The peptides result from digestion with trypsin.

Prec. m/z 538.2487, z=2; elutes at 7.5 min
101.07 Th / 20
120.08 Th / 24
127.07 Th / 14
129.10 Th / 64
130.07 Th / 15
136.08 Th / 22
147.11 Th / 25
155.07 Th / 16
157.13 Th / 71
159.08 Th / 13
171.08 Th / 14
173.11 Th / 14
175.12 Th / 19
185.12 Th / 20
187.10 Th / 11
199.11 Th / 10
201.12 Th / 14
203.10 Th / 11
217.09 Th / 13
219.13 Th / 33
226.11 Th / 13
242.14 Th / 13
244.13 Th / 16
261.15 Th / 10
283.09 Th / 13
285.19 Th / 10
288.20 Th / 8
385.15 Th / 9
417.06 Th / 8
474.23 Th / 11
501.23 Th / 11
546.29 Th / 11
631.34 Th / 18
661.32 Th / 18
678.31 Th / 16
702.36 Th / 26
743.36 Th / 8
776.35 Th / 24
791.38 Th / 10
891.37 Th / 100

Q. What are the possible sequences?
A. AIDDDEEIR
Estimated confidence: firm

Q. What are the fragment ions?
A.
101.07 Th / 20 [unassigned]
120.08 Th / 24 [unassigned]
127.07 Th / 14 [unassigned]
129.10 Th / 64 [unassigned]
130.07 Th / 15 [unassigned]
136.08 Th / 22 [unassigned]
147.11 Th / 25 [unassigned]
155.07 Th / 16 [unassigned]
157.13 Th / 71 [unassigned]
159.08 Th / 13 [unassigned]
171.08 Th / 14 [unassigned]
173.11 Th / 14 [unassigned]
175.12 Th / 19 [y1]
185.12 Th / 20 [unassigned]
187.10 Th / 11 [unassigned]
199.11 Th / 10 [unassigned]
201.12 Th / 14 [unassigned]
203.10 Th / 11 [unassigned]
217.09 Th / 13 [unassigned]
219.13 Th / 33 [unassigned]
226.11 Th / 13 [unassigned]
242.14 Th / 13 [unassigned]
244.13 Th / 16 [unassigned]
261.15 Th / 10 [unassigned]
283.09 Th / 13 [unassigned]
285.19 Th / 10 [unassigned]
288.20 Th / 8 [y2]
385.15 Th / 9 [unassigned]
417.06 Th / 8 [unassigned]
474.23 Th / 11 [unassigned]
501.23 Th / 11 [unassigned]
546.29 Th / 11 [y4]
631.34 Th / 18 [unassigned]
661.32 Th / 18 [y5]
678.31 Th / 16 [unassigned]
702.36 Th / 26 [unassigned]
743.36 Th / 8 [unassigned]
776.35 Th / 24 [y6]
791.38 Th / 10 [unassigned]
891.37 Th / 100 [y7]

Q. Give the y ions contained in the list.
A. y1, y2, y4, y5, y6 and y7.

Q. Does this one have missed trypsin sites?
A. None.